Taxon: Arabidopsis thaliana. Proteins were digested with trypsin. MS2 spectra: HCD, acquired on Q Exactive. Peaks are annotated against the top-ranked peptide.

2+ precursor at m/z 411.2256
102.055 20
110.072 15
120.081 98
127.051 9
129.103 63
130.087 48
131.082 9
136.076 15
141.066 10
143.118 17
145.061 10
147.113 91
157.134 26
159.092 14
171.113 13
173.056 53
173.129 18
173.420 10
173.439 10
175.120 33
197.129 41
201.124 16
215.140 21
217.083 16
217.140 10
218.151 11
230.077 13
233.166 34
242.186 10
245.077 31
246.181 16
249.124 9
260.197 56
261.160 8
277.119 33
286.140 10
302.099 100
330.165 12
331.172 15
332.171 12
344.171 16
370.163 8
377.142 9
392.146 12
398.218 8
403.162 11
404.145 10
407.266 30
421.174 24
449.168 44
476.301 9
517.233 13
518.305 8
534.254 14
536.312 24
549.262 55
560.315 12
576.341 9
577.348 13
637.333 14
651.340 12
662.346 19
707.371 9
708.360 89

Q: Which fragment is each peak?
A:
ion	m/z
imm E	102.055
imm F	120.081
y1-H2O	129.103
y1-NH3	130.087
a2	143.118
y1	147.113
b2	171.113
y2-H2O	242.186
y2	260.197
b3	286.140
int. GDE	302.099
int. DEF	392.146
y3	407.266
int. GDEF	449.168
y4	536.312
y5	651.340
y6	708.360

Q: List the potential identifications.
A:
  IGDEFLK (very strong)

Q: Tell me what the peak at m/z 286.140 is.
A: The annotation at m/z 286.140 is b3, which stands for the first 3 residues (IGD), charge 1+.

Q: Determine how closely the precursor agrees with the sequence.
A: m/z calculated: 411.2238. Resulting error: +4.4 ppm.

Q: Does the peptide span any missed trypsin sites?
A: No missed sites.

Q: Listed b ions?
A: b2 and b3.